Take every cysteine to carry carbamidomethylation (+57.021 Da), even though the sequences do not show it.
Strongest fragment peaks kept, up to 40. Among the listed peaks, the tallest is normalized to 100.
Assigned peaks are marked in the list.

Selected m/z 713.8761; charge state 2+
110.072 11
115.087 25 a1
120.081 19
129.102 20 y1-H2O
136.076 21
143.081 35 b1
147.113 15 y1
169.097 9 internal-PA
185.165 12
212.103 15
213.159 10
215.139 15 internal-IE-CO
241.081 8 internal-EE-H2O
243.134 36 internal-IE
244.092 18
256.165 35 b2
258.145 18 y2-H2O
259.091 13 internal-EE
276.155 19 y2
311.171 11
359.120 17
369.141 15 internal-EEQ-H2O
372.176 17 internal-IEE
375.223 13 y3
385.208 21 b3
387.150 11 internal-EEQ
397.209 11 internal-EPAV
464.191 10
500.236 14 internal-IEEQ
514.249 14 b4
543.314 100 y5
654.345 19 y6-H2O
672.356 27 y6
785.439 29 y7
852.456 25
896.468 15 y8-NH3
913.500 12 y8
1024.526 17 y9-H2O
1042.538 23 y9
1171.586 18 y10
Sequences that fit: {"(carb)-VIEEQLEPAVEK": "high"}
Mods: carbamylation on the N-terminus | Molecular formula: C62H103N15O23 | Calculated mass: 1425.7351 Da | Precursor mass error: +1.8 ppm | Share of listed intensity explained: 79% | Cleavages seen: 10 of 11 | Protein: Leucine-rich PPR motif-containing protein, mitochondrial (LRPPRC, P42704) | Organism: Homo sapiens | Order taken from the database: P8-A9

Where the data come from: The analysed material came from Homo sapiens. Recorded for this sample: material: cell line; strain: SNU119. The protease used was trypsin. Spectra were acquired by HCD fragmentation.